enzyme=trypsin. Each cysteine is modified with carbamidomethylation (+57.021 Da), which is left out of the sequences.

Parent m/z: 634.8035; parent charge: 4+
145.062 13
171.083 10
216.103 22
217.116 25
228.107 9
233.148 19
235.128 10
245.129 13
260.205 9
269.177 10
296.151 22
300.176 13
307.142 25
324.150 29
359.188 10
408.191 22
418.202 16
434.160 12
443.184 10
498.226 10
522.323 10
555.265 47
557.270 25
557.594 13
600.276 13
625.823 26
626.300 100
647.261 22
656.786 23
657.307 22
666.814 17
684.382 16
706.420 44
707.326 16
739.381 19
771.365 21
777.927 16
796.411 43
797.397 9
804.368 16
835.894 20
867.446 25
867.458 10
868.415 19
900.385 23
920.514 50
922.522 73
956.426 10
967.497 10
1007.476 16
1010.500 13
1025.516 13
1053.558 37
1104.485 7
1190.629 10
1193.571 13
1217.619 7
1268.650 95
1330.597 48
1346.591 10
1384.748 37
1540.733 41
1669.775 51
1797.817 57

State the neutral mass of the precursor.
The neutral mass is 2535.185 Da, from (m/z − 1.00728) × 4.

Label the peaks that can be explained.
a2 at 296.151, y2 at 307.142, b2 at 324.150, y3 at 408.191, y4 at 555.265, b14^3+ at 557.270, y5 at 626.300, b5 at 647.261, b11-H2O^2+ at 656.786, y6 at 739.381, y7 at 796.411, y8 at 867.446, b11 at 1330.597, b13 at 1540.733, b14 at 1669.775, b16 at 1797.817

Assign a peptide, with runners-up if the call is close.
1. HWHADLRPDDSPLEAGLAFTCK - 0.99

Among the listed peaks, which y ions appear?
y2, y3, y4, y5, y6, y7 and y8.

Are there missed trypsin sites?
There are none.

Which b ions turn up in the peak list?
b2, b5, b11, b13, b14 and b16.

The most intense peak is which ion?
The signal at m/z 626.300 corresponds to y5, namely the last 5 residues (AFTCK), charge 1+.